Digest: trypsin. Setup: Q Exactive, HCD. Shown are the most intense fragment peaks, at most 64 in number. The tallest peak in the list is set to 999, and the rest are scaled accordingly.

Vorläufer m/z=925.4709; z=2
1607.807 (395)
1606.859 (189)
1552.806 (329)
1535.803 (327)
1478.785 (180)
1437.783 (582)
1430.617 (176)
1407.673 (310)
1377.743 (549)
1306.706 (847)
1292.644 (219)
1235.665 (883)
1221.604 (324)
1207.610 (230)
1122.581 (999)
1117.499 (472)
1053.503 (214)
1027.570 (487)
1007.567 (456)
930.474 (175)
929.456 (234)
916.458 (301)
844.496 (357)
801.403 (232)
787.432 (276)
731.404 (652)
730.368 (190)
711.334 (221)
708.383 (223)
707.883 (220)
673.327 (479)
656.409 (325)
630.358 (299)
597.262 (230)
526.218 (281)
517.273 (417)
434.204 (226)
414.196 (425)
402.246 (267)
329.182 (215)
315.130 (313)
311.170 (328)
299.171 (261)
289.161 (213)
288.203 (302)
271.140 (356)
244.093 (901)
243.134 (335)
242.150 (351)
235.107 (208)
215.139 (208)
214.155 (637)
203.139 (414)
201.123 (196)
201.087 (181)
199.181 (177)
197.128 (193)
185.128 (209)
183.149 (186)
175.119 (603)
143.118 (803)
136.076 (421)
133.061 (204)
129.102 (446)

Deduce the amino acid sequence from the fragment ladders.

The 2+ precursor at m/z 925.4709 corresponds to a neutral mass of 1848.927 Da.

y series | from C-terminus | start H2O + H+ (19.018):
y1 175.119: +156.101 = R
y2 289.161: +114.042 = N
y3 402.246: +113.085 = L/I
y4 517.273: +115.027 = D
y5 630.358: +113.085 = L/I
y6 731.404: +101.046 = T
y7 844.496: +113.092 = L/I
y9 1122.581: +278.085 = possibly D + Y, or M + M(+15.99) (order not shown)
y10 1235.665: +113.084 = L/I
y11 1306.706: +71.041 = A
y12 1377.743: +71.037 = A
y13 1478.785: +101.042 = T
y14 1535.803: +57.018 = G
y15 1606.859: +71.056 = A
Gap from the last y ion to MH+: 243.08 = possibly D + Q, or E + N (order not shown)

The b-ion series, read from the N-terminus, with a start of 1.007 (one proton):
b2 244.093: +243.086 = possibly D + Q, or E + N, or G + W (order not shown)
b3 315.130: +71.037 = A

From these steps alone: {243.086}AGTAAL{278.085}LTLDLNR. Mass does not tell L from I, so L stands for either.

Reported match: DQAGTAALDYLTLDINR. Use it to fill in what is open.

DQ accounts for the 243.086 gap (calc. 243.086).
DY accounts for the 278.085 gap (calc. 278.090).
Total: 1848.922 Da calculated, 1848.927 Da from the precursor.

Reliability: confident
Peak annotations:
imm(Y): 136.076
y1: 175.119
internal AL: 185.128
internal LT-H2O: 197.128
internal LT: 215.139
b2: 244.093
y2: 289.161
b3: 315.130
y3: 402.246
y4: 517.273
b7-H2O: 597.262
y5: 630.358
b8-NH3: 711.334
y6: 731.404
y7: 844.496
parent-H2O^2+: 916.458
y9: 1122.581
y10: 1235.665
y11: 1306.706
y12: 1377.743
y13: 1478.785
y14: 1535.803
y15: 1606.859